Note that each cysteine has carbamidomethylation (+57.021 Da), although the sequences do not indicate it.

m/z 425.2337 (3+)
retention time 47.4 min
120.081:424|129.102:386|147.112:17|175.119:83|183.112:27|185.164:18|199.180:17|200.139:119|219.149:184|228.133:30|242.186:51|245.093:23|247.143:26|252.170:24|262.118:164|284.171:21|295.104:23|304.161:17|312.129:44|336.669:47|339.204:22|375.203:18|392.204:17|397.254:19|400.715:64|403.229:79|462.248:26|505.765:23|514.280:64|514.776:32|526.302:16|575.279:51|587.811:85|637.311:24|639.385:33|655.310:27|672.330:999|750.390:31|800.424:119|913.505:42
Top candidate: VFNLKPGDVER, probability 0.99
Modifications: none; Molecular formula: C57H92N16O17; Mass error: -2.6 ppm; Share of listed intensity explained: 77%; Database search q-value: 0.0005; Source protein: Protein kinase C gamma type (PRKCG, P05129); Residues: 228-238; Protein's organism: Homo sapiens; Measured neutral mass: 1272.679 Da; Cleavage: one end was not made by the enzyme
Fragment assignments: {"y1": 175.119, "y2": 304.161, "y3": 403.229, "y5": 575.279, "y6": 672.330, "y6^2+": 336.669, "y7": 800.424, "y7^2+": 400.715, "y8": 913.505, "y9^2+": 514.280, "y10^2+": 587.811, "b2": 247.143, "y6-NH3": 655.310, "y7-NH3^2+": 392.204, "y9-NH3^2+": 505.765, "a2": 219.149, "internal-NL-CO": 200.139, "internal-NL": 228.133, "internal-LK": 242.186, "internal-FN": 262.118, "internal-FNL": 375.203, "immonium F": 120.081}

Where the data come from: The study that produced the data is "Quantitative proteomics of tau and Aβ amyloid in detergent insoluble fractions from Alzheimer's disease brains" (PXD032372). The origin of the sample is Homo sapiens. The sample: material: frontal cortex; clinical group: Alzheimer's disease. Digestion: trypsin. The instrument in this experiment was Orbitrap Eclipse; ions were fragmented by HCD.